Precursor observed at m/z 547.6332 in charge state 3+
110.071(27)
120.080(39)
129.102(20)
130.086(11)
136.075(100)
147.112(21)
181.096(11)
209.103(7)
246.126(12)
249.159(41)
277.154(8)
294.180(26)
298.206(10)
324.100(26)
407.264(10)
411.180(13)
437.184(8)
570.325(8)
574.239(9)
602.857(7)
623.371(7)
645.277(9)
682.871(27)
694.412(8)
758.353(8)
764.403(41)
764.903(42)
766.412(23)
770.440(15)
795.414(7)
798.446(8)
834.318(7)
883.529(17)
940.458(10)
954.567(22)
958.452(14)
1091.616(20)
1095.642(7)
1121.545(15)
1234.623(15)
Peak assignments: y(1) +K = 147.112, y(2) +F = 294.180, y(3) +L = 407.264, y(4) +Y = 570.325, y(6) +SL = 770.440, y(7) +L = 883.529, y(8) +A = 954.567, y(9) +H = 1091.616, y(10)++ +I = 602.857, y(11)++ +C[Carbamidomethyl] = 682.871, y(12)++ +Y = 764.403, b(2) +IY = 277.154, b(3) +C[Carbamidomethyl] = 437.184, b(10) = 1234.623, y(1)-H2O = 129.102, y(1)-NH3 = 130.086, b(8)-H2O = 940.458, a(2) = 249.159, internal HA = 209.103, internal YC[Carbamidomethyl] = 324.100, internal C[Carbamidomethyl]IH = 411.180, internal YC[Carbamidomethyl]IH = 574.239, immonium H = 110.071, immonium F = 120.080, immonium Y = 136.075, y(12)++ iso1 = 764.903
Putative peptide: IYC[Carbamidomethyl]IHALSLYLFK
Est. probability: 99%
Other contenders: none
Elemental formula: C80H121N17O18S | Mass error: -1.1 ppm | Share of listed intensity explained: 80% | Stretches of unproven order: S8-L9

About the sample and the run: Species sampled: Homo sapiens. Sample details: extract: diGly (K-epsilon-GG) ubiquitin remnant enrichment; method: triplex SILAC (light/medium/heavy), basic reversed-phase fractionation, Q Exactive; silac mix: light lenalidomide 1 uM, medium lenalidomide 0.1 uM, heavy DMSO; fraction: 7. Fragmentation mode: HCD.